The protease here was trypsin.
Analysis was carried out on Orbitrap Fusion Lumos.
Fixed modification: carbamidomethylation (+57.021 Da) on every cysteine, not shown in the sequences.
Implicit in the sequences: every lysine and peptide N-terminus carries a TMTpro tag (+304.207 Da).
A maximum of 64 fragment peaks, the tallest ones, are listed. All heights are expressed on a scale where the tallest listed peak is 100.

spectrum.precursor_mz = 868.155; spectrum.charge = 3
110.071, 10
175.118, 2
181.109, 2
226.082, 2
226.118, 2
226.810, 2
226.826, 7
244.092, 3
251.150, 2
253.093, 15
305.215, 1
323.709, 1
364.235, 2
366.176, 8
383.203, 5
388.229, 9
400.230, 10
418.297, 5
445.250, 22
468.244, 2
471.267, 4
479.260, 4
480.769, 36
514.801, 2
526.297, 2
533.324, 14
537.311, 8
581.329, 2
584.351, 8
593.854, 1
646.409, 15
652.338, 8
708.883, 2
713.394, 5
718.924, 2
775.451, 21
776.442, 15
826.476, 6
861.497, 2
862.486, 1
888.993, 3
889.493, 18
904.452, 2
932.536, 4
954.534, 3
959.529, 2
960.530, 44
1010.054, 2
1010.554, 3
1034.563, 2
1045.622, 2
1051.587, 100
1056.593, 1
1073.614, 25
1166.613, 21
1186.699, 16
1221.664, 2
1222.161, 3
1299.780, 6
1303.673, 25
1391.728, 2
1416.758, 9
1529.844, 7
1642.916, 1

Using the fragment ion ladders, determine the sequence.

The precursor is at m/z 868.155, its charge is 3+, and its neutral mass is 2601.443 Da.

With water plus a proton (19.018) as the starting point, the y ladder from the C-terminus reads:
y1 175.118: +156.100 = R
y3 400.230: +225.112 = a gap that may be P + Q (this step gives no order)
y4 471.267: +71.037 = A
y5 584.351: +113.084 = L/I
y6 713.394: +129.043 = E
y7 826.476: +113.082 = L/I
y8 954.534: +128.058 = Q
y9 1051.587: +97.053 = P
y10 1166.613: +115.026 = D
y11 1303.673: +137.060 = H
y12 1416.758: +113.085 = L/I
y13 1529.844: +113.086 = L/I
y14 1642.916: +113.072 = L/I
The last y ion falls 959.53 short of MH+, which corresponds to an unread stretch

Beginning at a proton (1.007), read the b ions from the N-terminus:
b1 418.297: +417.290 = L/I with the terminal +304.21
b2 533.324: +115.027 = D
b3 646.409: +113.085 = L/I
b4 775.451: +129.042 = E
b5 889.493: +114.042 = N
b6 960.530: +71.037 = A
b7 1073.614: +113.084 = L/I
b8 1186.699: +113.085 = L/I
b9 1299.780: +113.081 = L/I

So far the sequence reads LDLENALLLHDPQLELA(225.112 Da)R, with masses in place of the unread parts. Leu and Ile weigh the same, so both are written L.

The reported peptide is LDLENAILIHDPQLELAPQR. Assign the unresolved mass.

PQ accounts for the 225.112 gap (calc. 225.111).
Whole peptide: calculated 2601.445 Da, measured 2601.443.

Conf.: 0.99
Ions assigned:
110.071 H immonium
175.118 y1
226.082 internal-EN-H2O
226.118 internal-PQ
244.092 internal-EN
251.150 internal-IH
253.093 internal-HD
305.215 tag ion
364.235 internal-LIH
366.176 internal-IHD
383.203 y3-NH3
400.230 y3
418.297 b1
468.244 internal-PQLE
471.267 y4
479.260 internal-LIHD
526.297 y9 2+
533.324 b2
581.329 internal-PQLEL
584.351 y5
646.409 b3
652.338 y11 2+
708.883 y12 2+
713.394 y6
718.924 b10 2+
775.451 b4
776.442 b11 2+
826.476 y7
861.497 a5
862.486 prec-NH3 3+
888.993 b13 2+
889.493 b5
932.536 a6
954.534 y8
960.530 b6
1010.054 b15 2+
1010.554 b15 2+ M+1
1034.563 y9-NH3
1045.622 a7
1051.587 y9
1056.593 b7-NH3
1073.614 b7
1166.613 y10
1186.699 b8
1299.780 b9
1303.673 y11
1416.758 y12
1529.844 y13
1642.916 y14